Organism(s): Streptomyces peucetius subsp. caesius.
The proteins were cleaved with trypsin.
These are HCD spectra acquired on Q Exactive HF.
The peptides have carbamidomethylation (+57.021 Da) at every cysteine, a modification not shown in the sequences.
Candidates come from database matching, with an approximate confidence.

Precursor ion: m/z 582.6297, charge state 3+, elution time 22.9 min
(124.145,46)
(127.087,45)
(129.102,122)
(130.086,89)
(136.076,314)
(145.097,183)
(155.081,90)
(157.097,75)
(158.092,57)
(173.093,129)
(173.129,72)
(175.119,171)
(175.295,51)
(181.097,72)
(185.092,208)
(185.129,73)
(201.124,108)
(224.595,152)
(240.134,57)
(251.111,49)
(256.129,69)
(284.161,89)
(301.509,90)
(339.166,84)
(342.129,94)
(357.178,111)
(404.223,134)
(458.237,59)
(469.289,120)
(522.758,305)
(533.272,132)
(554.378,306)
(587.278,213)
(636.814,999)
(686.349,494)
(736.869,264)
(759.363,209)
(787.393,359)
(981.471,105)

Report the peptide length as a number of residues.
Number of residues: 16.

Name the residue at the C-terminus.
R, arginine.

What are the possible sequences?
1) ATTTVVEERPEEGTAR	almost certain

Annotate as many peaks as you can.
636.814 -> y11++, 686.349 -> y12++, 787.393 -> y14++, 522.758 -> y9++, 736.869 -> y13++, 587.278 -> y10++, 759.363 -> y7+, 145.097 -> a2+, 175.119 -> y1+, 404.223 -> y4+, 533.272 -> y5+, 173.093 -> b2+, 357.178 -> b4-H2O+, 201.124 -> int(TV), 155.081 -> b2-H2O+, 173.129 -> int(TV-CO), 256.129 -> b3-H2O+, 458.237 -> y8++, 158.092 -> y1-NH3+

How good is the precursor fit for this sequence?
A theoretical m/z of 582.6270 puts the error at +4.6 ppm.

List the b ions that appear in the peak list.
b2.

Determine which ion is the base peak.
Peak m/z 636.814 -> y11++: the last 11 residues (VEERPEEGTAR), charge 2+.